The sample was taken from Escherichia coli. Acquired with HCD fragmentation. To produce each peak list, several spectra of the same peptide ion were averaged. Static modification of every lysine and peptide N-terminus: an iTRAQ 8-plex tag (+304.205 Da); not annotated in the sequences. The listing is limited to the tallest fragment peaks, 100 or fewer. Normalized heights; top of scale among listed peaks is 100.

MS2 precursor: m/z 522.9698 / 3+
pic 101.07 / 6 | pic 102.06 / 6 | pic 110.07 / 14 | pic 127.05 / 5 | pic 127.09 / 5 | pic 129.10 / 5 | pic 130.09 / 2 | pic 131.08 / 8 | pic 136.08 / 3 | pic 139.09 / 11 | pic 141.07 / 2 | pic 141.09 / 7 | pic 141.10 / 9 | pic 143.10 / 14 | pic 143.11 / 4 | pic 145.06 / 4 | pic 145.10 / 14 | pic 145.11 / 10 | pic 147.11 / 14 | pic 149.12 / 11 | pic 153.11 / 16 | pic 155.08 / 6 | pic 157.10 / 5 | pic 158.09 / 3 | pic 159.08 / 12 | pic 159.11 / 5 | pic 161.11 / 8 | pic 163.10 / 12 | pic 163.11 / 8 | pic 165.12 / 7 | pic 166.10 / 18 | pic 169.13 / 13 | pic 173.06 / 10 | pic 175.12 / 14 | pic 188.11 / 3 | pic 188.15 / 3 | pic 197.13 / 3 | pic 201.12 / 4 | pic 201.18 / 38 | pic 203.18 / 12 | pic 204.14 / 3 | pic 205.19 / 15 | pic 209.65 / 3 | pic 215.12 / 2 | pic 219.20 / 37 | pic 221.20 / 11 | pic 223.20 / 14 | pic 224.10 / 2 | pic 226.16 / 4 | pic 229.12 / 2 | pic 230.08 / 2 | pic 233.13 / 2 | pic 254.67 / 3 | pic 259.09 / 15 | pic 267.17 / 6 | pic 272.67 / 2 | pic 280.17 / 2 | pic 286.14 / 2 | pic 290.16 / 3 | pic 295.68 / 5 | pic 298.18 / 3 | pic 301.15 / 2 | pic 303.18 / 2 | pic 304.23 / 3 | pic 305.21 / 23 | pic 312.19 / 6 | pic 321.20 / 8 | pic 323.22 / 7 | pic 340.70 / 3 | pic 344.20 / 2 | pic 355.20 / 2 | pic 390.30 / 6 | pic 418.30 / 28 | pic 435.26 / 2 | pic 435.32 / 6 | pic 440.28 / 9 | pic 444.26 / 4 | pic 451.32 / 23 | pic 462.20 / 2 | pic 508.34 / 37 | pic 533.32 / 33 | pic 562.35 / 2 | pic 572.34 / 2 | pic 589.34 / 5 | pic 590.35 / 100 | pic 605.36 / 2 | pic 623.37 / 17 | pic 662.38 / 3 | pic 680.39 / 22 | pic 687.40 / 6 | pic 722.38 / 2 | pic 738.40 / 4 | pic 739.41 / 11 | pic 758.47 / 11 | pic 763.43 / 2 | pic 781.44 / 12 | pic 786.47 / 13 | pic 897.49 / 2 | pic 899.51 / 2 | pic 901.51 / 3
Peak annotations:
m/z 451.32: y1
m/z 508.34: y2
m/z 254.67: y2²⁺
m/z 623.37: y3
m/z 312.19: y3²⁺
m/z 680.39: y4
m/z 340.70: y4²⁺
m/z 781.44: y5
m/z 418.30: b1
m/z 533.32: b2
m/z 590.35: b3
m/z 687.40: b4
m/z 786.47: b5
m/z 605.36: y3-H2O
m/z 662.38: y4-H2O
m/z 763.43: y5-H2O
m/z 572.34: b3-H2O
m/z 390.30: a1
m/z 562.35: a3
m/z 758.47: a5
m/z 230.08: internal GN(deam)G
m/z 280.17: internal PVT-H2O
m/z 298.18: internal PVT
m/z 355.20: internal GPVT
m/z 305.21: cleaved tag
Best hit: LDGPVTGN(deam)GK
Reliability: 99%
PTMs: deamidation on N8
Molecular formula: C54[13C]14H115N17[15N]2O22
Explained intensity: 39%
Bonds covered: 9 of 9
From protein: Pyruvate dehydrogenase E1 component (aceE, P0AFG8)
Position in protein: 265-274
Protein's organism: Escherichia coli
Residues whose order the peaks leave open: none